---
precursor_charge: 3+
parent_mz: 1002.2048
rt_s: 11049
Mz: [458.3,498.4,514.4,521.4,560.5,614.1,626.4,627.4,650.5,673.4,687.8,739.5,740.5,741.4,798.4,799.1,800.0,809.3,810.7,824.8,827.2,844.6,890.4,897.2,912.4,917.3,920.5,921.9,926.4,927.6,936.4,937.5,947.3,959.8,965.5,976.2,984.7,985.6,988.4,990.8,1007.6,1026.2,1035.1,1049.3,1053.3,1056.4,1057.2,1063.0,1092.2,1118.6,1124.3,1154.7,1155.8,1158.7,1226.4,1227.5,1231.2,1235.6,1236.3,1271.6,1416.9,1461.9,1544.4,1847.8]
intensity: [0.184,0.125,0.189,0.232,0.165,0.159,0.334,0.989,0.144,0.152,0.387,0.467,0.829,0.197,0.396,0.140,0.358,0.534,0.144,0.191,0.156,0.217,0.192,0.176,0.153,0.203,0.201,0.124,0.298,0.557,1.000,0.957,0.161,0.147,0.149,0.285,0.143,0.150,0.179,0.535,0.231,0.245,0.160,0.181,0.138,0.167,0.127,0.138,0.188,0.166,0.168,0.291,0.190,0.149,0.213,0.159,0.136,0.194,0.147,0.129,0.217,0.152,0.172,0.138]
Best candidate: (tmt)-AAIEAIQEGNFGDASFFAPIVEPLLR, highly likely
PTMs: a TMT 6/10/11-plex tag on the N-terminus
Chemical formula: C136[13C]4H215N32[15N]O40
Calculated monoisotopic mass: 3003.5909 Da
Explained intensity: 35%
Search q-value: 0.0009
Protein match: Alpha-1,4 glucan phosphorylase (PAPYR_3115, A0ABQ8UUU0)
Position in protein: 778-803
Observed mass: 3003.593 Da
Assigned peaks: 498.4 [y4]; 627.4 [y5]; 936.4 [y8]; 1007.6 [y9]; 1154.7 [y10]; 890.4 [y16++]; 947.3 [y17++]; 798.4 [b6]; 926.4 [b7]; 1226.4 [b10]; 809.3 [b14++]; 1035.1 [b18++]; 800.0 [b14-H2O++]; 1026.2 [b18-H2O++]; 614.1 [b4 or b10++]; 1155.8 [y10 iso1]; 1227.5 [b10 iso1]

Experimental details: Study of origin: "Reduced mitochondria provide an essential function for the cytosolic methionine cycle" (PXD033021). The sample was taken from Paratrimastix pyriformis. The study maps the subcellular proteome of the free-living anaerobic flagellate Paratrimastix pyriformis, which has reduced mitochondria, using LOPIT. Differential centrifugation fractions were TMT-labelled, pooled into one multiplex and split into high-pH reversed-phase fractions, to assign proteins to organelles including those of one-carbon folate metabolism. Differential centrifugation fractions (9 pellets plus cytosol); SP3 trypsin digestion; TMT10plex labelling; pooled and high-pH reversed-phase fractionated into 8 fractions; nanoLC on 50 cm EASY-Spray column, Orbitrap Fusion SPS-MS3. The sample: material: cells; tmt channels: differential centrifugation subcellular fractions (LOPIT). enzyme=trypsin. The instrument in this experiment was Orbitrap Fusion; ions were fragmented by CID. Expect fragment mass errors of up to 0.5 m/z.